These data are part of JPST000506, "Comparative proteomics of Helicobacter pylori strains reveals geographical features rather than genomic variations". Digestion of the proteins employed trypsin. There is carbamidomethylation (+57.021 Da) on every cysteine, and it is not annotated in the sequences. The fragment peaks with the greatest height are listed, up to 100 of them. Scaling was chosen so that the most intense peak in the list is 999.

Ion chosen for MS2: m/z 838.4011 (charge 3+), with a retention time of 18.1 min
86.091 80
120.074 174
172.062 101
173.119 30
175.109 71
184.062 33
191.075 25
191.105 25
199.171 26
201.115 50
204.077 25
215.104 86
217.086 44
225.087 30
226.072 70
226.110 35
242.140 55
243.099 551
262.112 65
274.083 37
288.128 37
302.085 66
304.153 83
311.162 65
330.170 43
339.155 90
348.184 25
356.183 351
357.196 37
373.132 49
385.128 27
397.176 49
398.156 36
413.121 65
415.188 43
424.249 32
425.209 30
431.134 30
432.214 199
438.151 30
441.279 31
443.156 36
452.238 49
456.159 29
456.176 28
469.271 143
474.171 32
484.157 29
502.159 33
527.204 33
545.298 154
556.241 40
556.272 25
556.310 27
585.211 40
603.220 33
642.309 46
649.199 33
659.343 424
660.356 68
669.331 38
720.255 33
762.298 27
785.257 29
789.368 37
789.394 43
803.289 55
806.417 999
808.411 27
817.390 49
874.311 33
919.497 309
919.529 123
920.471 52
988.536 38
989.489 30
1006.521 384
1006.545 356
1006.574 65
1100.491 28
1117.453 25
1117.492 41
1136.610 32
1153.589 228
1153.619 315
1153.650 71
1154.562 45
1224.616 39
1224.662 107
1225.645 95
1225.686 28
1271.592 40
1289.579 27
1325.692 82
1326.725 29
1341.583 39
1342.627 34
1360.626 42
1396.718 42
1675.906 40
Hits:
1. NGALISMEN[+0.9840]GEATAFSLFNIQER (strong)
Mods: deamidation on N9
Error: -3.6 ppm
Explained intensity: 41%
Bond coverage: 12 of 22
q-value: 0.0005
Marked peaks:
ion	m/z
int. N[+0.9840]GEA	373.132
y3-NH3	415.188
y3	432.214
a5	441.279
b5	469.271
y4	545.298
b6	556.310
y5-NH3	642.309
y5	659.343
b7-H2O	669.331
y6-NH3	789.394
y6	806.417
y7	919.497
y8-H2O	988.536
y8-NH3	989.489
y8	1006.521
b11	1117.492
y9	1153.589
y10	1224.616
b13	1289.579
y11	1325.692
b14	1360.626
y12	1396.718